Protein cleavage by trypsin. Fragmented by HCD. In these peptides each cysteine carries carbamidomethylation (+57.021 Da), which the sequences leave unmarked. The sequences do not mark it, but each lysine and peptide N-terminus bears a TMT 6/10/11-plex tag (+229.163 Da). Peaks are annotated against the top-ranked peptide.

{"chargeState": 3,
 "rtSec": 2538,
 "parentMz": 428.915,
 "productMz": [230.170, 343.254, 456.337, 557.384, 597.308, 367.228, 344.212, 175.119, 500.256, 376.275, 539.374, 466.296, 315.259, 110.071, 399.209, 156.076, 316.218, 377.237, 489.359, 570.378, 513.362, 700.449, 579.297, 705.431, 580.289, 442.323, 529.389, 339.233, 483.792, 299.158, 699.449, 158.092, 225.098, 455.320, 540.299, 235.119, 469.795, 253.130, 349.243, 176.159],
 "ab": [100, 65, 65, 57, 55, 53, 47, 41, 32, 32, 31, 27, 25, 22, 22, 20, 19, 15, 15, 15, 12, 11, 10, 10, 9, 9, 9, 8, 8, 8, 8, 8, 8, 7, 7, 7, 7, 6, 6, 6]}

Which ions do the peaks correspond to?
175.119	y1 +R
399.209	y3 +SH
500.256	y4 +T
597.308	y5 +P
299.158	y5++
343.254	b1 +I
456.337	b2 +I
557.384	b3 +T
158.092	y1-NH3
579.297	y5-H2O
539.374	b3-H2O
315.259	a1
529.389	a3
225.098	int SH
110.071	Imm-H
230.170	intact tag

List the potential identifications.
1. IITMPTSHR | 99%